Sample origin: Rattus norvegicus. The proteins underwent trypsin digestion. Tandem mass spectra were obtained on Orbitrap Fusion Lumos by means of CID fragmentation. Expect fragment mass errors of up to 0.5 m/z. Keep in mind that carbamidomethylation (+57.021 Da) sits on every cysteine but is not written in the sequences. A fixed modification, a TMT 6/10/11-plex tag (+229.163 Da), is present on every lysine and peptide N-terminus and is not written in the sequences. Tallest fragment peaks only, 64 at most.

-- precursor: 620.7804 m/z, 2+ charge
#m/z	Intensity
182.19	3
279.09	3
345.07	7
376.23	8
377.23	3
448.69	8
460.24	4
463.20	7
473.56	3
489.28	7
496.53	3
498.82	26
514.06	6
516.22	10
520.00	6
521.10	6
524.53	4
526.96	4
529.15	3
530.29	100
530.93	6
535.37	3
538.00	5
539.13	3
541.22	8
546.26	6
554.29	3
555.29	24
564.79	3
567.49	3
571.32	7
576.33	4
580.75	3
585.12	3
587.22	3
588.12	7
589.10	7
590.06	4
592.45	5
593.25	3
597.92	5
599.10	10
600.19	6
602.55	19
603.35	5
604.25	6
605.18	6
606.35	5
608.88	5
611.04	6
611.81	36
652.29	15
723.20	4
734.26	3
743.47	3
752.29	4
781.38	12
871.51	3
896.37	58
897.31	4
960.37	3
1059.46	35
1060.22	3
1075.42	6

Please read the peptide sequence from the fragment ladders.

The precursor ion (m/z 620.7804, charge 2+) has a neutral mass of 1239.546 Da.

y ions read from the C-terminal end; the starting point is water plus a proton (19.018):
y1 182.19: +163.17 = Y
y2 345.07: +162.88 = Y
y3 460.24: +115.17 = D
y4 589.10: +128.86 = E
y5 752.29: +163.19 = Y
MH+ exceeds the last y ion by 488.26, corresponding to possibly C(+57.02) + V, or M + Q, after taking off the terminal +229.16 (order not shown)

With a proton (1.007) as the starting point, the b ladder from the N-terminus reads:
b? 489.28: +488.27 = possibly C(+57.02) + V, or M + Q, after taking off the terminal +229.16 (order not shown)
b? 652.29: +163.01 = Y
b? 781.38: +129.09 = E
b? 896.37: +114.99 = D
b? 1059.46: +163.09 = Y
(MH+ - H2O) less the final b ion: 163.08 = Y

That gives [gap 488.27]YEDYY; these steps do not settle the rest.

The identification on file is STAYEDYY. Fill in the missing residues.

Gap 488.27 -> [TMT6plex]-STA (488.280)
Peptide mass: 1239.550 Da (calculated).

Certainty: very high
Fragment assignments:
182.19  y1
345.07  y2
460.24  y3
489.28  b3
589.10  y4
611.81  prec-18^2
652.29  b4
734.26  y5-18
752.29  y5
781.38  b5
896.37  b6
897.31  b6 iso1
1059.46  b7